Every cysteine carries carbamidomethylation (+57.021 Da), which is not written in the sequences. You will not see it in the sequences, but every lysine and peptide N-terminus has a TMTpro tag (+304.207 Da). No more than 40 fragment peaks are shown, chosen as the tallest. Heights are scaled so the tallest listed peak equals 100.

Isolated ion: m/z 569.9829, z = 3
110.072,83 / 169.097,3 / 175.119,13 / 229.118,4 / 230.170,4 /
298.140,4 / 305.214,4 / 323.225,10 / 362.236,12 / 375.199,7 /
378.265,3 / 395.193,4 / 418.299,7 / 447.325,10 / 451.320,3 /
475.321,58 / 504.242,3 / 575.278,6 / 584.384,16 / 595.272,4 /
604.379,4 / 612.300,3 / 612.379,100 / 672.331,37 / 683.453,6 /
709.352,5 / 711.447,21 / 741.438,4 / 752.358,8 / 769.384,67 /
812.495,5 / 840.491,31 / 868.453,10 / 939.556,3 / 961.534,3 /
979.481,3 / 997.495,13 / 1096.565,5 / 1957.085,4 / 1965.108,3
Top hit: GIHVEVPPAEAER
Certainty: 0.99
Modifications: only the fixed ones
Molecular formula: C69[13C]7H123N19[15N]2O23
Precursor error: -0.4 ppm
Intensity explained: 91%
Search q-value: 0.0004
Species: Homo sapiens
Neutral mass: 1706.927 Da
Order not fixed by the main ion series: A11-E12
Peak annotations: y1 175.119, y3 375.199, y4 504.242, y5 575.278, y6 672.331, y7 769.384, y8 868.453, y9 997.495, y10 1096.565, b1 362.236, b2 475.321, b3 612.379, b4 711.447, b5 840.491, b6 939.556, y7-NH3 752.358, y9-H2O 979.481, a2 447.325, a3 584.384, a4 683.453, a5 812.495, internal PA 169.097, internal VE 229.118, internal PAE 298.140, internal PPAE 395.193, internal PPAEAE 595.272, Imm-H 110.072, tag ion 305.214

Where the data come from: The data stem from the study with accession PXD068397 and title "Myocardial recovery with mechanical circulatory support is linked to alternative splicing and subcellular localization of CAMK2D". Organism(s): Homo sapiens. The study seeks molecular signatures of myocardial recovery (reverse remodeling) after left ventricular assist device support in heart failure. Paired pre- and post-LVAD myocardial samples from responders and non-responders, plus non-failing control hearts, were profiled by RNA-seq and TMT proteomics and phosphoproteomics, with follow-up in rodent cardiomyocytes and engineered heart tissues. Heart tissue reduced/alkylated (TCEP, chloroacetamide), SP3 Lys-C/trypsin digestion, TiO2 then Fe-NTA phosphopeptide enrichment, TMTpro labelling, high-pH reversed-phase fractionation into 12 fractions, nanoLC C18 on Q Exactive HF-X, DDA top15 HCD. The protein sample was treated with trypsin for digestion. The instrument was Q Exactive HF-X. Note that fragments of known charge are reported as if singly charged.